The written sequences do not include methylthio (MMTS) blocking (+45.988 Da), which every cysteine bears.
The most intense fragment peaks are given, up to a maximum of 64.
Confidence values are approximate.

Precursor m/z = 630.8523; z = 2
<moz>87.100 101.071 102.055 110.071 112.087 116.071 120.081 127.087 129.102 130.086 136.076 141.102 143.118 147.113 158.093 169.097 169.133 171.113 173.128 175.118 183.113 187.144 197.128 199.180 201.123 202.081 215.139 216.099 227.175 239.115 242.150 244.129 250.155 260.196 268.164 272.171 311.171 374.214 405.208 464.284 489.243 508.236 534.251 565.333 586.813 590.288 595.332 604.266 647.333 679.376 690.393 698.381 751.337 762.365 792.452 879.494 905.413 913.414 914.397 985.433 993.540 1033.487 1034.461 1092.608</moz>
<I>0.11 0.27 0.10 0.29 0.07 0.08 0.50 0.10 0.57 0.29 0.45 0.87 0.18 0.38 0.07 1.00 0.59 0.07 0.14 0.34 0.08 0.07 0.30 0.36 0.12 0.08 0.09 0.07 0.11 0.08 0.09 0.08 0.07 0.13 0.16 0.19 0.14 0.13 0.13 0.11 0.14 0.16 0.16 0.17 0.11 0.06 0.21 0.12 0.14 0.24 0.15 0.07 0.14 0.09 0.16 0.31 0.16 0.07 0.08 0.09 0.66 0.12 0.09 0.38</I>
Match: APVNSLNTGFLK
Posterior probability: 99%
Modified residues: none
Elemental formula: C57H93N15O17
Monoisotopic mass: 1259.6874 Da
Mass error: +2.1 ppm
Backbone bonds with an ion: 9 of 11
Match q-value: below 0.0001
Neutral mass: 1259.690 Da
Interpreted peaks: 120.081 -> immonium F, 129.102 -> y1-H2O+, 130.086 -> y1-NH3+, 141.102 -> a2+, 147.113 -> y1+, 169.097 -> b2+, 169.133 -> internal PV-CO, 173.128 -> internal SL-CO, 183.113 -> internal SL-H2O, 197.128 -> internal PV, 201.123 -> internal SL, 202.081 -> internal NS, 216.099 -> internal NT, 250.155 -> b3-H2O+, 260.196 -> y2+, 268.164 -> b3+, 311.171 -> internal PVN, 464.284 -> y4+, 565.333 -> y5+, 586.813 -> y11-NH3++, 595.332 -> y11++, 679.376 -> y6+, 879.494 -> y8+, 993.540 -> y9+, 1092.608 -> y10+

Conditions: The sample originates from Diaphorina citri. The sample was digested using trypsin. Note that the instrument was Q Exactive.